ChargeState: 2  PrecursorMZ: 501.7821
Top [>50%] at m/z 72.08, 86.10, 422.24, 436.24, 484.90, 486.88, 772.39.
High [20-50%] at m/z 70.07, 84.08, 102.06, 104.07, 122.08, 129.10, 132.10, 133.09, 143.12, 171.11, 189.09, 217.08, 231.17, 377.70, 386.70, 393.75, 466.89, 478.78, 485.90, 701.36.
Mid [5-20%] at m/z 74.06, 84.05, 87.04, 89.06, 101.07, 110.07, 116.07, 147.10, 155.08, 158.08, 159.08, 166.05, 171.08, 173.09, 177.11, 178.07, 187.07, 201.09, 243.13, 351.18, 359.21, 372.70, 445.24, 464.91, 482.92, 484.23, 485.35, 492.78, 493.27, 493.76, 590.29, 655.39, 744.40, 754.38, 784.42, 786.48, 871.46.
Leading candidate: SEAREKAVL
Reliability: 98%
PTMs: none; Molecular formula: C42H75N13O15; Calculated mass: 1001.5506 Da; Share of listed intensity explained: 52%; Bond coverage: 4 of 8; Species: Homo sapiens
Peak labels: 436.24 -> b8(2+), 72.08 -> Imm-V, 86.10 -> Imm-L/I, 772.39 -> b7, 701.36 -> b6, 377.70 -> b7-H2O(2+), 386.70 -> b7(2+), 84.08 -> Imm-K-NH3, 217.08 -> b2, 189.09 -> a2, 231.17 -> y2, 393.75 -> y7(2+), 132.10 -> y1, 102.06 -> Imm-E, 143.12 -> int AV-CO, 171.11 -> int AV, 201.09 -> int EA, 173.09 -> int EA-CO, 84.05 -> Imm-E-H2O, 493.27 -> precursor-NH3(2+), 492.78 -> precursor-H2O(2+), 871.46 -> b8, 786.48 -> y7, 351.18 -> b6(2+), 754.38 -> b7-H2O, 744.40 -> a7

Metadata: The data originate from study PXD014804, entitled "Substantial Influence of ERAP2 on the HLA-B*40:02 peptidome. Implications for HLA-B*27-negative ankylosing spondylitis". Sampled organism(s): Homo sapiens. Conditions of this sample: strain: HMy2.C1R transfected with HLA-B*40:02; material: B lymphoblastoid cells; extract: HLA class I-bound peptides (W6/32 immunoaffinity, acid elution). Sample preparation did not include digestion with a protease. Acquired on Q Exactive with HCD.